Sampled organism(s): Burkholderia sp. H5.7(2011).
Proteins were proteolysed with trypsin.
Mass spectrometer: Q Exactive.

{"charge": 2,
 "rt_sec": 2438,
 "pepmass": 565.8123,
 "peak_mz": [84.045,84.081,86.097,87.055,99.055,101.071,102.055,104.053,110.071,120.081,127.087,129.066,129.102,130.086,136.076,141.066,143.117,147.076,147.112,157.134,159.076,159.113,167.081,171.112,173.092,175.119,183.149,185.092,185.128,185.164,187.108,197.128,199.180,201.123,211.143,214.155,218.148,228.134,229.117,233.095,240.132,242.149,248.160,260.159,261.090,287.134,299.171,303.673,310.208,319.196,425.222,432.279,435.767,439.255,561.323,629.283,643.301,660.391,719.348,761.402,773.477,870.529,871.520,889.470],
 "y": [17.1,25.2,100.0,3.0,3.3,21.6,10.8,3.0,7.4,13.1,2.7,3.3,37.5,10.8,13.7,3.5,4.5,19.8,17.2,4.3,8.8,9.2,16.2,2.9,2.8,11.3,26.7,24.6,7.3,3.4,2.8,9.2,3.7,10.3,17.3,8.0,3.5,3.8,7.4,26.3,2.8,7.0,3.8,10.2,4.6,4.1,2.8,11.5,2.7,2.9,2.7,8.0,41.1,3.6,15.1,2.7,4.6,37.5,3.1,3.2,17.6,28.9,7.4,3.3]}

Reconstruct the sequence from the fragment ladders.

A neutral mass of 1129.610 Da follows from the precursor at m/z 565.8123 with charge 2+.

Beginning at water plus a proton (19.018), read the y ions from the C-terminus:
y1 147.112: +128.094 = K
y2 218.148: +71.036 = A
y3 319.196: +101.048 = T
y4 432.279: +113.083 = L/I
y5 561.323: +129.044 = E
y6 660.391: +99.068 = V
y7 773.477: +113.086 = L/I
y8 870.529: +97.052 = P
Last y -> MH+ (whole peptide): 260.09 = possibly E + M (order not shown)

The steps fix (260.09 Da)PLVELTAK, where a mass stands for residues that they leave open. Mass does not tell L from I, so L stands for either.

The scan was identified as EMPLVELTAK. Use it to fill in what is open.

260.09: EM, 260.083 by calculation
Peptide mass: 1129.605 Da (calculated).

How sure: 99%
Fragment ions:
  147.112 y1+
  218.148 y2+
  319.196 y3+
  432.279 y4+
  561.323 y5+
  660.391 y6+
  773.477 y7+
  870.529 y8+
  435.767 y8++
  261.090 b2+
  129.102 y1-H2O+
  130.086 y1-NH3+
  201.123 y2-NH3+
  102.055 a1+
  233.095 a2+
  173.092 int(TA)
  183.149 int(PL-CO)
  211.143 int(PL)
  229.117 int(VE)
  439.255 int(PLVE)
  84.045 imm E-H2O
  84.081 imm K-NH3
  86.097 imm L/I
  104.053 imm M